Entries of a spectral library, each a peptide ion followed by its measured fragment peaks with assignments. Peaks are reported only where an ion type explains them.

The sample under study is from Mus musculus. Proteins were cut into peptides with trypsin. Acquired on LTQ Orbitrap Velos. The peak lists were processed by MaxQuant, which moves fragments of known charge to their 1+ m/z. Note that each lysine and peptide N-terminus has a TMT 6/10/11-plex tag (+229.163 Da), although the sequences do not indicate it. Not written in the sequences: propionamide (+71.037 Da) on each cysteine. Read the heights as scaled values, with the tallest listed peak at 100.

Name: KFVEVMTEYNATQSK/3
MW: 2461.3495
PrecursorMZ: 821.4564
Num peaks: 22
136.0760 9 imm(Y)
230.1716 14 intact tag
278.1137 8 internal-YN
376.2782 12 y(1)
463.3065 44 y(2)
591.3670 45 y(3)
692.4138 64 y(4)
763.4509 58 y(5)
877.4976 40 y(6)
936.5059 9 b(12)^2
962.6123 32 b(4)
1040.5708 16 y(7)
1061.6777 42 b(5)
1192.7181 49 b(6)
1270.6593 14 y(9)
1293.7621 29 b(7)
1404.8020 25 b(8)-H2O
1422.8094 100 b(8)
1585.8743 31 b(9)
1699.9185 55 b(10)
1770.9567 25 b(11)
2462.3667 94 parent
Match probability: 99%